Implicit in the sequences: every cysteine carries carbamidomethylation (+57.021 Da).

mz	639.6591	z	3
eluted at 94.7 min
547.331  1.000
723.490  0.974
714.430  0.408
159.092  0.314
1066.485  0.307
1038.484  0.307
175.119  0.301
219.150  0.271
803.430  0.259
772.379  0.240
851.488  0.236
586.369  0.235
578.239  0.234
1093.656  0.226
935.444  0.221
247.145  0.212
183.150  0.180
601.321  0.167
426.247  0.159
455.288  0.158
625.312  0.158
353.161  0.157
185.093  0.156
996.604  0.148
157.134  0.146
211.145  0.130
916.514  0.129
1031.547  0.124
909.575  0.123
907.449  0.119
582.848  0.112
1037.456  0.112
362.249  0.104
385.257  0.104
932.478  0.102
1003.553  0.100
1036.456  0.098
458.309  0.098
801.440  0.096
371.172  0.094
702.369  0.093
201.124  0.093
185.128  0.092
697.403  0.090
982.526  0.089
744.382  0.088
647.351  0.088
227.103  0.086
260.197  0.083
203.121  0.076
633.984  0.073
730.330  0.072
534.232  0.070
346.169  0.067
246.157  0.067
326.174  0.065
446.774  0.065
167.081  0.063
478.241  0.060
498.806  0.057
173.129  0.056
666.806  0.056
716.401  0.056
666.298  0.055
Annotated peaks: 175.119: y1 | 246.157: y2 | 458.309: y4 | 586.369: y5 | 714.430: y6 | 851.488: y7 | 426.247: y7^2+ | 982.526: y8 | 478.241: b4 | 625.312: b5 | 772.379: b6 | 935.444: b7 | 1066.485: b8 | 666.298: b10^2+ | 730.330: b11^2+ | 697.403: y6-NH3 | 744.382: a6 | 907.449: a7 | 1038.484: a8 | 633.984: parent-NH3^3+ | 666.806: b10^2+ 13C
Possible peptides:
- RGELFFYMHQQVIAR + a sodium ion in place of a proton (+21.982 Da) (site open) (probable, 90%)
Measured neutral mass: 1915.955 Da

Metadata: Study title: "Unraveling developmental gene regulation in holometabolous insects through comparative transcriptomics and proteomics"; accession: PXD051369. The sample analysed here came from Bombyx mori. Proteolysis: trypsin. Acquisition details: instrument Orbitrap Exploris 480, fragmentation HCD.